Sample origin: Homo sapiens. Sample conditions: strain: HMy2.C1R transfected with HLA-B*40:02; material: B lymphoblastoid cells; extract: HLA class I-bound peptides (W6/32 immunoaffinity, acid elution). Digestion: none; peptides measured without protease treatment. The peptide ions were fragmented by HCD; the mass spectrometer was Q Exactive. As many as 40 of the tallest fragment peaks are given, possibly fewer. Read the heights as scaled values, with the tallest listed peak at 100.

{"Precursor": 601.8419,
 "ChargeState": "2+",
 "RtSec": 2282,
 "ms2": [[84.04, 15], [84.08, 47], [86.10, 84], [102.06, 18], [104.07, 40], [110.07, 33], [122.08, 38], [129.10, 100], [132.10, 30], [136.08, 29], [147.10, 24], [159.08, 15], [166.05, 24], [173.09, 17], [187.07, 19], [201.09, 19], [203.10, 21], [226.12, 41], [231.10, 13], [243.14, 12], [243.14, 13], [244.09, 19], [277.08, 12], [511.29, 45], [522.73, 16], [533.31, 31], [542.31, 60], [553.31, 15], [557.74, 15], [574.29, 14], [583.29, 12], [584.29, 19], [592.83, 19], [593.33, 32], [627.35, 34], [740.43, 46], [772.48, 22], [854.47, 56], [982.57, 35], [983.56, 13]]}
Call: REVEILNKTT, probability 99%
Mods: none
Molecular formula: C51H91N15O18
Calculated monoisotopic mass: 1201.6667 Da
Bonds covered: 5 of 9
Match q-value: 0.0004
Source protein: Rap guanine nucleotide exchange factor 1 (RAPGEF1, Q13905)
Location: 239-248
Precursor neutral mass: 1201.669 Da
Order not fixed by the main ion series: R1-I5
Peak labels: 84.04 = immonium E-H2O, 84.08 = immonium K-NH3, 86.10 = immonium L/I, 102.06 = y(1)-H2O, 203.10 = y(2)-H2O, 533.31 = b(9)-H2O^2, 542.31 = b(9)^2, 593.33 = precursor-NH3^2, 627.35 = b(5), 740.43 = b(6), 854.47 = b(7), 982.57 = b(8)